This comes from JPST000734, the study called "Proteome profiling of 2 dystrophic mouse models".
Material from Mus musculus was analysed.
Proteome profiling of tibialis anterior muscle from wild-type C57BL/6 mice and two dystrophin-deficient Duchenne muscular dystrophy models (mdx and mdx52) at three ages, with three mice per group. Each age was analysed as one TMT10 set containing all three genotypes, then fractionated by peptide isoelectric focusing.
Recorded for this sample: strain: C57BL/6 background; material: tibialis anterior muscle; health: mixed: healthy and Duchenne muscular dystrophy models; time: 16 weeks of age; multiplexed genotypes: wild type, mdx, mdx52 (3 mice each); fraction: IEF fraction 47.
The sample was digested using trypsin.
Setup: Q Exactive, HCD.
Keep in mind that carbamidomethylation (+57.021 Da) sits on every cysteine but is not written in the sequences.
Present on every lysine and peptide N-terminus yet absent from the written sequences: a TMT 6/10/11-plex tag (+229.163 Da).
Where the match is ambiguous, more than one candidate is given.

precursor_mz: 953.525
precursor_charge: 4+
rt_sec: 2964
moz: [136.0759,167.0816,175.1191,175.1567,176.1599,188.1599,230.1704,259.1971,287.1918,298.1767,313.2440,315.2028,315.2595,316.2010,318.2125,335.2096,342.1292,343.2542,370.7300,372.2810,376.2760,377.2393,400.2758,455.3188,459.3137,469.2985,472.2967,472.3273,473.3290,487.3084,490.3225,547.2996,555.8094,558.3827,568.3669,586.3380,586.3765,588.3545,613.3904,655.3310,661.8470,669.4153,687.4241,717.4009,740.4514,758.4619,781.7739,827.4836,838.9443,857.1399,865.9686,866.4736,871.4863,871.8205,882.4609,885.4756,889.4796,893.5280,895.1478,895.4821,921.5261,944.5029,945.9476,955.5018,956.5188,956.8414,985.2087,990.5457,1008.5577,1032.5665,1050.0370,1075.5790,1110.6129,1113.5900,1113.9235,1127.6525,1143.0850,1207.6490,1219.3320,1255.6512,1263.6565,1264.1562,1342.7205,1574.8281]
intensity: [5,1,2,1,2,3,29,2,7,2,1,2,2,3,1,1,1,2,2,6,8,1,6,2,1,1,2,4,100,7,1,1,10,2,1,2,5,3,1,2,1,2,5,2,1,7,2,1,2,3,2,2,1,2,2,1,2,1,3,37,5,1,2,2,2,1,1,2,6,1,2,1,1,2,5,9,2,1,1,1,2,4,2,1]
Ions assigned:
- 376.2760: y1
- 473.3290: y2
- 588.3545: y3
- 717.4009: y4
- 1127.6525: y8
- 287.1918: b1
- 400.2758: b2
- 487.3084: b3
- 586.3765: b4
- 687.4241: b5
- 758.4619: b6
- 921.5261: b7
- 1008.5577: b8
- 1574.8281: b14
- 865.9686: b15(2+)
- 781.7739: b19(3+)
- 857.1399: b21(3+)
- 1342.7205: b22(2+)
- 895.4821: b22(3+)
- 956.8414: b24(3+)
- 1113.5900: b28(3+)
- 455.3188: y2-H2O
- 1032.5665: y15-NH3(2+)
- 469.2985: b3-H2O
- 568.3669: b4-H2O
- 669.4153: b5-H2O
- 740.4514: b6-H2O
- 990.5457: b8-H2O
- 259.1971: a1
- 372.2810: a2
- 459.3137: a3
- 558.3827: a4
- 893.5280: a7
- 298.1767: internal SPL
- 342.1292: internal PED
- 613.3904: internal PSAK
- 655.3310: internal PSLLED
- 136.0759: immonium Y
- 230.1704: whole tag
- 866.4736: b15(2+)+i
- 1113.9235: b28(3+)+i
Plausible peptides:
1. GISVTAYSPLGSPDRPSAKPEDPSLLEDPK, confident, 99%
Elemental formula: C161[13C]12H279N38[15N]3O54
Monoisotopic mass: 3810.0660 Da
Share of listed intensity explained: 78%
Cleavages seen: 18 of 29
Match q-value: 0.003
Organism: Mus musculus